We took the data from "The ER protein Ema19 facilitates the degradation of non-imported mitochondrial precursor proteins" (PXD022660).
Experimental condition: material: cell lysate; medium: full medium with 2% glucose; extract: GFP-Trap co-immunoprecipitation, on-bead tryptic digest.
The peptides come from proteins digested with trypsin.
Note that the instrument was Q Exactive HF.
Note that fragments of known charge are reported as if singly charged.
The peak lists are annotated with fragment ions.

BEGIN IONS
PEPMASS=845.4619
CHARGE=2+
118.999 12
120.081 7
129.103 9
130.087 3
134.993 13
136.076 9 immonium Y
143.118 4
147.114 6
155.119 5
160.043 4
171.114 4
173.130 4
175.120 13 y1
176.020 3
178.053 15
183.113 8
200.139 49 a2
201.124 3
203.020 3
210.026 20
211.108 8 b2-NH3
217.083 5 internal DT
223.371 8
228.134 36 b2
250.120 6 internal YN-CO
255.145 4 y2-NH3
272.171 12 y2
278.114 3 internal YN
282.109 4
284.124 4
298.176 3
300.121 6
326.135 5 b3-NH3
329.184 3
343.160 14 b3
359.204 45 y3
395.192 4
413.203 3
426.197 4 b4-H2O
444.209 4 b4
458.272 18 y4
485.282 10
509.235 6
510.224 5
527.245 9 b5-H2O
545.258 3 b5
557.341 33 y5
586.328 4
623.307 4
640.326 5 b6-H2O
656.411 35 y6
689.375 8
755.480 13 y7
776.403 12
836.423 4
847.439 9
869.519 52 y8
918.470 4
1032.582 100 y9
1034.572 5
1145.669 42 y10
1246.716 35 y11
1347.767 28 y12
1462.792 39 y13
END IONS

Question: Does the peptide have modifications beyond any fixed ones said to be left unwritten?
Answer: No, nothing to report.

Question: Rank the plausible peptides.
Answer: NLDTTLYNVVVVSPR
Estimated probability: 0.99

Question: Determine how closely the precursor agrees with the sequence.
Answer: We calculate m/z 845.4621, so the error is -0.3 ppm.

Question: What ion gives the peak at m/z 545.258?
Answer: The peak at m/z 545.258 is b5: the first 5 residues (NLDTT), charge 1+.

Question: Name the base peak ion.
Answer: mz=1032.582; ion=y9; description=the last 9 residues (YNVVVVSPR), charge 1+